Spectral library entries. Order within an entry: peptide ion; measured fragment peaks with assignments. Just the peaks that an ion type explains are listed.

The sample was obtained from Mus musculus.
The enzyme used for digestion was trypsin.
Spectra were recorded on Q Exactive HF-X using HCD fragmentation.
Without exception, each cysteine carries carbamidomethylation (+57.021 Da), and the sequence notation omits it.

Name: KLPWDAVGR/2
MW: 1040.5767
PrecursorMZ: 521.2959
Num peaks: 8
159.092 19 imm. W
175.119 31 y(1)
242.186 13 b(2)
400.707 76 y(7)(2+)
402.248 15 y(4)
517.274 25 y(5)
703.353 23 y(6)
800.407 100 y(7)
Certainty: almost certain

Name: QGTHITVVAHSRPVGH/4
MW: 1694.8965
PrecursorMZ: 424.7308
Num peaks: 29
110.072 100 imm. H
156.077 42 y(1)
173.129 14 int TV-28
201.124 13 int TV
209.104 10 int AH
213.099 13 y(2)
310.662 10 b(6)-18(2+)
311.157 10 b(6)-17(2+)
326.682 12 y(6)(2+)
386.702 42 y(7)-17(2+)
395.209 60 y(7)(2+)
406.183 28 b(4)-18
407.166 25 b(4)-17
409.221 10 y(4)
420.231 15 precursor-18(4+)
420.476 25 precursor-17(4+)
420.725 21 precursor-17(4+) iso1
430.729 52 y(8)(2+)
480.263 39 y(9)(2+)
520.255 17 b(5)-17
522.790 13 b(10)(2+)
529.794 17 y(10)(2+)
580.320 26 y(11)(2+)
621.298 21 b(6)-17
652.350 38 y(6)
720.363 19 b(7)-17
772.393 20 y(7)-17
789.410 14 y(7)
860.450 10 y(8)
Certainty: almost certain